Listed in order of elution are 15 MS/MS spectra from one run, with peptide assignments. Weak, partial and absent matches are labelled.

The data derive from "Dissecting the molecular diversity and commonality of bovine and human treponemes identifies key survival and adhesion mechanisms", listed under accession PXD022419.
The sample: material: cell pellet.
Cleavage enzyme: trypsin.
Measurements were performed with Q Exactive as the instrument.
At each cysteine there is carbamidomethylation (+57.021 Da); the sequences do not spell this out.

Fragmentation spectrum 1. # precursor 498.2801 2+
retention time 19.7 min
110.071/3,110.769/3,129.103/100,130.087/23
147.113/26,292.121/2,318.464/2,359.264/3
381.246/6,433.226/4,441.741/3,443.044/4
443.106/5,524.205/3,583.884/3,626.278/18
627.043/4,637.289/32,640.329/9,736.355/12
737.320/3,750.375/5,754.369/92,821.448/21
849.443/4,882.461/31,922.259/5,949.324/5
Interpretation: IKNSGDLVK + a sodium ion in place of a proton (+21.982 Da) (site open)
Certainty: probable
Explained peaks:
- y(1)-H2O, 129.103
- y(7), 754.369
- b(6), 637.289
- y(8), 882.461
- y(1), 147.113
- y(1)-NH3, 130.087
- a(8), 821.448
- y(7)-H2O, 736.355
- y(6), 640.329
- b(7), 750.375
- b(8), 849.443
- y(8)-NH3 2+, 433.226
- y(8) 2+, 441.741
- y(3), 359.264

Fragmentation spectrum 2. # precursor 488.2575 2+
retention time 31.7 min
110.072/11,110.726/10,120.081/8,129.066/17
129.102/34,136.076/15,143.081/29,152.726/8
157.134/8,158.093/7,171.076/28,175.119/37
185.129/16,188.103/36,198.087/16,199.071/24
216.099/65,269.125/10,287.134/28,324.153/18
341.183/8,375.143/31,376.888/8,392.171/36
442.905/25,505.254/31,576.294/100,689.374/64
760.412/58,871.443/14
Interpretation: NTALAIGCR
Certainty: secure
PTMs: only the fixed ones
Explained peaks:
- y(5), 576.294
- b(2), 216.099
- y(6), 689.374
- y(7), 760.412
- y(1), 175.119
- y(3), 392.171
- a(2), 188.103
- y(4), 505.254
- y(3)-NH3, 375.143
- b(3), 287.134
- b(2)-NH3, 199.071
- int. AL, 185.129
- b(2)-H2O, 198.087
- b(3)-H2O, 269.125
- int. AL-CO, 157.134
- y(1)-NH3, 158.093

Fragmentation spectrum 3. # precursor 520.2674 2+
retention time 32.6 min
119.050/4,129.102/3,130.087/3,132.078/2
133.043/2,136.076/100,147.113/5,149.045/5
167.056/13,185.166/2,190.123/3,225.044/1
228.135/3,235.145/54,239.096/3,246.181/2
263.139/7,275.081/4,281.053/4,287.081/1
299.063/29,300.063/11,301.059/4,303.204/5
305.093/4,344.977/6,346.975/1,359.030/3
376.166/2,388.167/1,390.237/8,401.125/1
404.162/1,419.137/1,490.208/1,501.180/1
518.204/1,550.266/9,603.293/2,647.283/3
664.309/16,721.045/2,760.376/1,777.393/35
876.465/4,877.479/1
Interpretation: YVLNCSGVK
Certainty: secure
PTMs: only the fixed ones
Explained peaks:
- imm Y, 136.076
- a(2), 235.145
- y(7), 777.393
- y(6), 664.309
- y(5), 550.266
- y(4), 390.237
- b(2), 263.139
- y(3), 303.204
- y(1), 147.113
- y(8), 876.465
- int. CSG, 305.093
- int. NC, 275.081
- y(6)-NH3, 647.283
- y(1)-H2O, 129.102
- int. LN, 228.135
- y(1)-NH3, 130.087
- imm C(cam), 133.043
- y(2), 246.181
- int. LNC, 388.167
- int. CSGV, 404.162
- int. CSG-H2O, 287.081
- int. NCSG, 419.137

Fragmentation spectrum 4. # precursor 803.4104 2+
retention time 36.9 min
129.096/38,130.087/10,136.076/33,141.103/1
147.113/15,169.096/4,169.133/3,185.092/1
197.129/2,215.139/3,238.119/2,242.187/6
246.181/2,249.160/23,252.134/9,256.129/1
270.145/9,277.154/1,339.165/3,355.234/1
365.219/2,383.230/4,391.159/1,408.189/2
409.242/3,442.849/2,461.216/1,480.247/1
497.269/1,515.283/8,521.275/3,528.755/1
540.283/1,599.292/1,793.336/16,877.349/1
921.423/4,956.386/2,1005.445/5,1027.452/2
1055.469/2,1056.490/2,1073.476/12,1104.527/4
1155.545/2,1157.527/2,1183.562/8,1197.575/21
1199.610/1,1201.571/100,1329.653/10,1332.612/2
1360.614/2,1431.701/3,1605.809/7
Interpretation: YLKPVGTTEADYVK plus a sodium ion in place of a proton (+21.982 Da), site not determined
Certainty: probable
Explained peaks:
- y(11), 1201.571
- imm Y, 136.076
- a(2), 249.160
- b(11), 1197.575
- y(1), 147.113
- y(12), 1329.653
- y(1)-NH3, 130.087
- y(11)-H2O, 1183.562
- p, 1605.809
- int. LK, 242.187
- y(9), 1005.445
- y(10), 1104.527
- int. PV-CO, 169.133
- y(3), 409.242
- y(2), 246.181
- int. PV, 197.129
- b(11) 2+, 599.292
- b(2), 277.154

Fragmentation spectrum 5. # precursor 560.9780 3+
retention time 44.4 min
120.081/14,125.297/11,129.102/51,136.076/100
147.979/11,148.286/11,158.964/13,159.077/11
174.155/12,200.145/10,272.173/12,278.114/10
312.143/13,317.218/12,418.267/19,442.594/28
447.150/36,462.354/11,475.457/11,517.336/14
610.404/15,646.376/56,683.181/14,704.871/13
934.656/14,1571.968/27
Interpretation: KASASTVNYIEVTGLK
Certainty: probable
PTMs: none
Explained peaks:
- imm Y, 136.076
- y(6), 646.376
- y(1)-H2O, 129.102
- y(4), 418.267
- y(5), 517.336
- y(3), 317.218

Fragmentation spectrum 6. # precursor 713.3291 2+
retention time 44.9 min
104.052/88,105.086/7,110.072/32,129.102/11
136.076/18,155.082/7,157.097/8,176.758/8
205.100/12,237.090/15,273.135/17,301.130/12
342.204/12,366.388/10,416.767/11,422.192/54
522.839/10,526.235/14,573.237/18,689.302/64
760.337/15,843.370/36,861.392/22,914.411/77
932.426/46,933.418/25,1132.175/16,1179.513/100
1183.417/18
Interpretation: HYGPAYATAVGTMS
Certainty: secure
PTMs: none
Explained peaks:
- imm M, 104.052
- b(9)-H2O, 914.411
- b(6), 689.302
- b(8)-H2O 2+, 422.192
- b(9), 932.426
- b(8)-H2O, 843.370
- imm H, 110.072
- b(8), 861.392
- imm Y, 136.076
- a(2), 273.135
- y(2), 237.090
- b(7), 760.337
- b(5), 526.235
- b(2), 301.130
- int. VG-CO, 129.102
- int. VG, 157.097
- int. GP, 155.082

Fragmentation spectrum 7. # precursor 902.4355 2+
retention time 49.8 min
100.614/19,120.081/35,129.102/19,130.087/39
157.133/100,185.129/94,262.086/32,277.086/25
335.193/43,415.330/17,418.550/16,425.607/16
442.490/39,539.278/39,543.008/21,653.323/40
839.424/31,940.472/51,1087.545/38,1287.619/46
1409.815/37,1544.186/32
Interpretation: AIANM(ox)EAFTSVNGFSTK
Certainty: secure
PTMs: oxidation on M5
Explained peaks:
- a(2), 157.133
- b(2), 185.129
- y(9), 940.472
- y(12), 1287.619
- y(3), 335.193
- y(6), 653.323
- y(1)-NH3, 130.087
- y(5), 539.278
- y(10), 1087.545
- imm F, 120.081
- int. NM(ox), 262.086
- y(8), 839.424
- int. M(ox)E, 277.086
- y(1)-H2O, 129.102

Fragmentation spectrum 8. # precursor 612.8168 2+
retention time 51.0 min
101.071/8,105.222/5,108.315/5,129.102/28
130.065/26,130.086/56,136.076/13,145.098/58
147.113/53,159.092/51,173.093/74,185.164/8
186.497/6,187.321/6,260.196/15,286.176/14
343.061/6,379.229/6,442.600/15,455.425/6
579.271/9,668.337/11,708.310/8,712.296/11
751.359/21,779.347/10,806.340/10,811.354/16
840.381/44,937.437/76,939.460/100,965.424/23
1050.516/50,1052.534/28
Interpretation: TAIVGDEAWIK + a sodium ion in place of a proton (+21.982 Da) (site open)
Certainty: probable
Explained peaks:
- y(8), 939.460
- a(9), 937.437
- b(2), 173.093
- a(2), 145.098
- y(1)-NH3, 130.086
- y(1), 147.113
- imm W, 159.092
- y(7), 840.381
- y(1)-H2O, 129.102
- y(9), 1052.534
- b(9), 965.424
- a(8), 751.359
- y(2), 260.196
- b(3), 286.176
- b(8), 779.347
- b(6), 579.271
- b(7), 708.310

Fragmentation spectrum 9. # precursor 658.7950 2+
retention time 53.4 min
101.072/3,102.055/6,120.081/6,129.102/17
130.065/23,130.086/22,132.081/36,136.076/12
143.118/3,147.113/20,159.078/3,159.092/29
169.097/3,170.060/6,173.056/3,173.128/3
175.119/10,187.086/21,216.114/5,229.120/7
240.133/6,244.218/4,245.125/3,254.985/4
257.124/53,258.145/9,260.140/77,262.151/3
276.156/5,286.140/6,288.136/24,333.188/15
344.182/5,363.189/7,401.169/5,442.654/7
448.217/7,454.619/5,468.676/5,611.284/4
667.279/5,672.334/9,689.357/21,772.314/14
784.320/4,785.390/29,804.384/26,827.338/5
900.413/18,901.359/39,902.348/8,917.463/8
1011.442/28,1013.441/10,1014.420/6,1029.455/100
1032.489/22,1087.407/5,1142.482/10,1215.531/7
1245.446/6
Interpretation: TWEDMVAVSEK + a sodium ion in place of a proton (+21.982 Da) (site open)
Certainty: probable
Explained peaks:
- y(9), 1029.455
- a(2), 260.140
- imm W, 159.092
- y(9)-H2O, 1011.442
- b(2), 288.136
- y(1)-NH3, 130.086
- y(1), 147.113
- y(8), 900.413
- y(1)-H2O, 129.102
- y(2)-H2O, 258.145
- y(3), 363.189
- y(10), 1215.531
- imm E, 102.055
- y(2), 276.156

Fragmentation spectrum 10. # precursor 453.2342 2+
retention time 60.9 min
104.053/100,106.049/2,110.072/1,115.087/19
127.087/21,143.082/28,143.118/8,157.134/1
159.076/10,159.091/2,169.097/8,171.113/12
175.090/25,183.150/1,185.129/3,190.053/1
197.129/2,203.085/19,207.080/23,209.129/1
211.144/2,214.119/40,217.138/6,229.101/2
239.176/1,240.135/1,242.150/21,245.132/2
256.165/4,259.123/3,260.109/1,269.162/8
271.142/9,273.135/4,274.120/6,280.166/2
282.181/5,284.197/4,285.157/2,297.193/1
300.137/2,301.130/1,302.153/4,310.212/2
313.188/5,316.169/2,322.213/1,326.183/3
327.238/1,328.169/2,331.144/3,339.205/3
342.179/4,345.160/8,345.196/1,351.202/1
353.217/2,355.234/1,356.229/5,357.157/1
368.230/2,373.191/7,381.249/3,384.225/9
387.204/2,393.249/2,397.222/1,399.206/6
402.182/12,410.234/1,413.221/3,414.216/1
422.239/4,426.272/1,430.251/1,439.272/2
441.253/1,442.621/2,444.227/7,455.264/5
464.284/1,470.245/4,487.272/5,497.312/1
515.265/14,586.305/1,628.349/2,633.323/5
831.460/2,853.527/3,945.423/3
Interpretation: AAAMIGIAMG
Certainty: secure
PTMs: none
Explained peaks:
- imm M, 104.053
- b(3), 214.119
- b(2), 143.082
- int. AM-CO, 175.090
- y(2), 207.080
- int. GIA, 242.150
- a(2), 115.087
- int. AM, 203.085
- b(6), 515.265
- int. IG, 171.113
- int. IG-CO, 143.118
- b(4), 345.160
- y(4)-H2O, 373.191
- p-H2O 2+, 444.227
- int. MI-CO, 217.138
- int. AAM, 274.120
- a(6), 487.272
- int. IGI, 284.197
- int. MIG, 302.153
- int. IA, 185.129
- int. AAMI, 387.204
- int. MI, 245.132
- b(7), 628.349
- int. AMI, 316.169
- y(3)-H2O, 260.109
- int. IGIA, 355.234
- int. IA-CO, 157.134

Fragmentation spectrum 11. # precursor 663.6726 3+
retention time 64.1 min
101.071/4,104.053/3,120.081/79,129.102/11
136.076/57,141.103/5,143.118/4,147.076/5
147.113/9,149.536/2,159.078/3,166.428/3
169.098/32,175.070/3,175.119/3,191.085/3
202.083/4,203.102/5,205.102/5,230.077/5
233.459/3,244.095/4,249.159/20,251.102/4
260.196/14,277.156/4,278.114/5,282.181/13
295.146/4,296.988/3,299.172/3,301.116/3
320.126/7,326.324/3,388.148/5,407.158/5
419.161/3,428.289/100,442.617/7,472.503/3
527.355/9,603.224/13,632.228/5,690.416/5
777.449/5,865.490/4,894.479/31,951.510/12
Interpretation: IYNSADNFLSSSYVPALK
Certainty: probable
PTMs: none
Explained peaks:
- y(4), 428.289
- imm F, 120.081
- imm Y, 136.076
- int. PA, 169.098
- a(2), 249.159
- y(2), 260.196
- int. PAL, 282.181
- y(9), 951.510
- y(1)-H2O, 129.102
- y(1), 147.113
- y(5), 527.355
- int. NSAD, 388.148
- y(7), 777.449
- int. DN, 230.077
- y(6), 690.416
- int. PA-CO, 141.103
- int. SS-CO, 147.076
- int. YN, 278.114
- int. SY, 251.102
- b(2), 277.156
- int. NS, 202.083
- int. SS, 175.070
- int. SA, 159.078
- int. ADN, 301.116

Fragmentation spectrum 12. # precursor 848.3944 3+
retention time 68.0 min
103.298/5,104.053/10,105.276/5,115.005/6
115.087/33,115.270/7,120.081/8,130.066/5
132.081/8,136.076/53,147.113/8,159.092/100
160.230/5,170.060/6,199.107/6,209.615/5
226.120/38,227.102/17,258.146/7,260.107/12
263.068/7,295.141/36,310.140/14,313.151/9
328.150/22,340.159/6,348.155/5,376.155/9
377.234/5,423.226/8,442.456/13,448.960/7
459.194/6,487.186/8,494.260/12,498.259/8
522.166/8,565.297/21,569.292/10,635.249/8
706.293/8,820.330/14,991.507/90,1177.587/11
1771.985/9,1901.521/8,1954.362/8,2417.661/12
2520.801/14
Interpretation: MQM(ox)DLANPQSAYWPETVAAFEK
Certainty: probable
PTMs: oxidation on M3
Explained peaks:
- imm W, 159.092
- y(9), 991.507
- imm Y, 136.076
- int. PQ, 226.120
- int. PQS-H2O, 295.141
- int. PET, 328.150
- y(5), 565.297
- int. PE, 227.102
- b(7), 820.330
- int. PET-H2O, 310.140
- b(2), 260.107
- y(4), 494.260
- y(10), 1177.587
- int. PETVAA, 569.292
- imm M, 104.053
- int. PQS, 313.151
- int. M(ox)DL, 376.155
- int. PETVA, 498.259
- b(6), 706.293
- y(1), 147.113
- b(4), 522.166
- imm F, 120.081
- b(5), 635.249
- y(3), 423.226
- y(2)-H2O, 258.146
- int. M(ox)D, 263.068
- int. PE-CO, 199.107
- int. NPQ, 340.159
- y(2)-NH3 2+, 130.066
- int. AFE, 348.155

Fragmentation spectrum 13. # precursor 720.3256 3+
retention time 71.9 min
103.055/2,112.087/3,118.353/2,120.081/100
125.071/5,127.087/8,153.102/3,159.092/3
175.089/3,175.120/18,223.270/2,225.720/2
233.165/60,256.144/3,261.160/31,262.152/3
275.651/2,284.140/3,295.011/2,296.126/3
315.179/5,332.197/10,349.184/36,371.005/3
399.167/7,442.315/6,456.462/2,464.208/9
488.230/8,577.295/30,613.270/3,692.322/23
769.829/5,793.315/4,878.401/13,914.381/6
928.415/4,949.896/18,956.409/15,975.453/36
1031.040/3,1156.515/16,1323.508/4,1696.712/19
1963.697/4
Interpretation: FLAMGTPSEPMPWDLDSSR plus a sodium ion in place of a proton (+21.982 Da), site not determined
Certainty: probable
Explained peaks:
- imm F, 120.081
- a(2), 233.165
- y(3), 349.184
- y(8), 975.453
- b(2), 261.160
- y(5), 577.295
- y(6), 692.322
- y(15), 1696.712
- y(17) 2+, 949.896
- y(1), 175.120
- b(9), 956.409
- y(7), 878.401
- b(3), 332.197
- y(4), 464.208
- y(8) 2+, 488.230
- int. PWD, 399.167
- y(16) 2+, 914.381
- y(13) 2+, 769.829
- a(9), 928.415
- y(2), 262.152
- int. PW, 284.140
- imm R-NH3, 112.087
- imm W, 159.092
- int. PW-CO, 256.144

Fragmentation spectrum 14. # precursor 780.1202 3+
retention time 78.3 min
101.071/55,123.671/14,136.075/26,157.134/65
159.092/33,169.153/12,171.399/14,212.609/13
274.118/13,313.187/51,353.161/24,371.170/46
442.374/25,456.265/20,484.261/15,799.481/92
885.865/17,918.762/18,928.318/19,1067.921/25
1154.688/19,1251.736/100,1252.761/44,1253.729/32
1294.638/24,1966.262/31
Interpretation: AIQYPSWIKPEIIPGFPLLR
Certainty: uncertain
Explained peaks:
- y(11), 1251.736
- y(7), 799.481
- a(2), 157.134
- imm Q, 101.071
- b(3), 313.187
- int. PSW, 371.170
- imm W, 159.092
- imm Y, 136.075
- int. PSW-H2O, 353.161
- y(10), 1154.688
- int. SW, 274.118

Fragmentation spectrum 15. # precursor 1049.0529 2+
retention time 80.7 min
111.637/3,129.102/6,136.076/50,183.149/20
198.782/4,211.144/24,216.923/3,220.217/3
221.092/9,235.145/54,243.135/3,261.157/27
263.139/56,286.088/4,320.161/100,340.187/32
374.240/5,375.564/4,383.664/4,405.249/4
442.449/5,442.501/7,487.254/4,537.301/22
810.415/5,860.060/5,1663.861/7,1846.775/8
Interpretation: VYGLPLEITNWCIYINK selected as M+1
Certainty: probable
PTMs: only the fixed ones
Explained peaks:
- b(3), 320.161
- b(2), 263.139
- a(2), 235.145
- imm Y, 136.076
- int. PLE, 340.187
- y(2), 261.157
- int. LP, 211.144
- y(4), 537.301
- int. LP-CO, 183.149
- int. YG, 221.092
- y(13), 1663.861
- y(1)-H2O, 129.102
- y(6), 810.415
- y(3), 374.240
- int. LE, 243.135